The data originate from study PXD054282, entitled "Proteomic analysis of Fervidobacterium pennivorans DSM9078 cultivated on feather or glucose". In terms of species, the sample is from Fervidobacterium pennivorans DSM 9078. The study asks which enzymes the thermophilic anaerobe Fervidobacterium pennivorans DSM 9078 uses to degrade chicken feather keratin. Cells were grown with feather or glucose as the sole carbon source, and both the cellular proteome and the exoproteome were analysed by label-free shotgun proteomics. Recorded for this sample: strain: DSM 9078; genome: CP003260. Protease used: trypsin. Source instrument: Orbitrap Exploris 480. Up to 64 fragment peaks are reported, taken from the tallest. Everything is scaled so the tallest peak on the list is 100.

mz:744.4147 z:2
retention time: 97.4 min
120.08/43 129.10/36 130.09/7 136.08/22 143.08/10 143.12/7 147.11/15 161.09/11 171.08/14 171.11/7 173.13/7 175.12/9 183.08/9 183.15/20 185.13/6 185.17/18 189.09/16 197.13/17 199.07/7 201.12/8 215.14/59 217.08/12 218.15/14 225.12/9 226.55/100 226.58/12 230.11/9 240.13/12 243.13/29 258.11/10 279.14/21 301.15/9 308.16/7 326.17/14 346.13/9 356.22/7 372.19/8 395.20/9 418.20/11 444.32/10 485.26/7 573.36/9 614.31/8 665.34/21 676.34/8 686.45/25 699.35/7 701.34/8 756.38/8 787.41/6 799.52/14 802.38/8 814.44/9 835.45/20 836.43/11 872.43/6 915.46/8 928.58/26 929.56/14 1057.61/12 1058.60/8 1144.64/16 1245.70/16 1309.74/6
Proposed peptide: ELTSEEIIEIIAK
Match confidence: 99%
Mods: none
Calculated mass: 1486.8130 Da
Mass error: +1.2 ppm
Cleavages seen: 10 of 12
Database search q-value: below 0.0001
Source protein: 2,3,4,5-tetrahydropyridine-2,6-dicarboxylate N-acetyltransferase (dapH, H9UAB1)
Residues: 9-21
Neutral mass: 1486.815 Da
Order not fixed by the main ion series: E1-L2
Labelled peaks:
129.10 y1-H2O
130.09 y1-NH3
147.11 y1
201.12 y2-NH3
215.14 a2
218.15 y2
225.12 b2-H2O
243.13 b2
326.17 b3-H2O
346.13 int(SEE)
356.22 int(EII)
444.32 y4
485.26 int(EEII)
573.36 y5
686.45 y6
799.52 y7
802.38 b7
915.46 b8
928.58 y8
1057.61 y9
1144.64 y10
1245.70 y11